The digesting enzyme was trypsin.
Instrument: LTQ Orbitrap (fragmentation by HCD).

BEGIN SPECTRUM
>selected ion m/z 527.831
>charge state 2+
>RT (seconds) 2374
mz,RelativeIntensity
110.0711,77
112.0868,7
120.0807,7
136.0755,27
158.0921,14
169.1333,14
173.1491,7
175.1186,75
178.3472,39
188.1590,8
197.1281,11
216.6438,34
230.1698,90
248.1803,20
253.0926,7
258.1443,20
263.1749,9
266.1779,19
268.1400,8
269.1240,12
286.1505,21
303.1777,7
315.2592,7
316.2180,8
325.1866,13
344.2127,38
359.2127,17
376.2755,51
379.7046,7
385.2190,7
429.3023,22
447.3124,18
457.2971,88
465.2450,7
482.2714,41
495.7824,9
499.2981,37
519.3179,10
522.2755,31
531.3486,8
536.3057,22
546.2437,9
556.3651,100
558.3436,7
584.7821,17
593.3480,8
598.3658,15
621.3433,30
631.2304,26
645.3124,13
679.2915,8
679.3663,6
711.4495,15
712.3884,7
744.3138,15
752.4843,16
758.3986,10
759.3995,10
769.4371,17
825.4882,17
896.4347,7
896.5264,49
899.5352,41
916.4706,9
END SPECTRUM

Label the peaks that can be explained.
175.1186	y1
303.1777	y2
499.2981	y4
598.3658	y5
711.4495	y6
344.2127	b1
457.2971	b2
556.3651	b3
752.4843	b5
158.0921	y1-NH3
286.1505	y2-NH3
385.2190	y3-NH3
482.2714	y4-NH3
316.2180	a1
429.3023	a2
519.3179	parent-NH3++
325.1866	int PVQ
112.0868	imm R-NH3
230.1698	tag ion

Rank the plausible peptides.
[TMT6plex]-NLVPVQR (98%)

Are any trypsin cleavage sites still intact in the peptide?
Zero.

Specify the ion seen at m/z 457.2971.
The peak at m/z 457.2971 is b2: the first 2 residues (NL), charge 1+.

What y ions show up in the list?
y1, y2, y4, y5 and y6.